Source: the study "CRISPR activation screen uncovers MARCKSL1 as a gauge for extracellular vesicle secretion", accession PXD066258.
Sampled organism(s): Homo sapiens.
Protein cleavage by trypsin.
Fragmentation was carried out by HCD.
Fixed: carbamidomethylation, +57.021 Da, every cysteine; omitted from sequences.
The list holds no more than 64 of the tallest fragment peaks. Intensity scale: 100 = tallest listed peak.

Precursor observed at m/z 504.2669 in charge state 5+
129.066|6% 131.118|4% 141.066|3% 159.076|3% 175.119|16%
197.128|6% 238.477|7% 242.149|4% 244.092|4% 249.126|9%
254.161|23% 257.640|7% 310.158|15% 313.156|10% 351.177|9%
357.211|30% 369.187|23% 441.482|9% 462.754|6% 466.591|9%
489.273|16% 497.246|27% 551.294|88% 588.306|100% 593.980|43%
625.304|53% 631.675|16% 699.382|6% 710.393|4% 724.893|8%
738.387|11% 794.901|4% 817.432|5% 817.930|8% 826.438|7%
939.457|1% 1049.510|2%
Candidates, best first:
  RPDQQLQGEGK[+226.0776]IIDRRPER (85%)
Formula: C105H177N37O33S | Calculated monoisotopic mass: 2516.3030 Da | Share of listed intensity explained: 71% | Bonds covered: 9 of 18 | Order not shown by the fragments: R1-P2, G8-E9, G10-D14, R15-E18
Peak annotations:
129.066|6%[unknown] 131.118|4%[unknown] 141.066|3%[unknown] 159.076|3%[unknown] 175.119|16%[y1]
197.128|6%[unknown] 238.477|7%[y5+++] 242.149|4%[int. QL] 244.092|4%[int. DQ] 249.126|9%[b4++]
254.161|23%[b2] 257.640|7%[unknown] 310.158|15%[unknown] 313.156|10%[b5++] 351.177|9%[b3-H2O]
357.211|30%[y5++] 369.187|23%[b3] 441.482|9%[unknown] 462.754|6%[y7-NH3++] 466.591|9%[unknown]
489.273|16%[y10+++] 497.246|27%[b4] 551.294|88%[y12+++] 588.306|100%[unknown] 593.980|43%[y13+++]
625.304|53%[b5] 631.675|16%[y14+++] 699.382|6%[unknown] 710.393|4%[a6] 724.893|8%[y10-NH3++]
738.387|11%[b6] 794.901|4%[unknown] 817.432|5%[y12-H2O++] 817.930|8%[y12-NH3++] 826.438|7%[y12++]
939.457|1%[unknown] 1049.510|2%[unknown]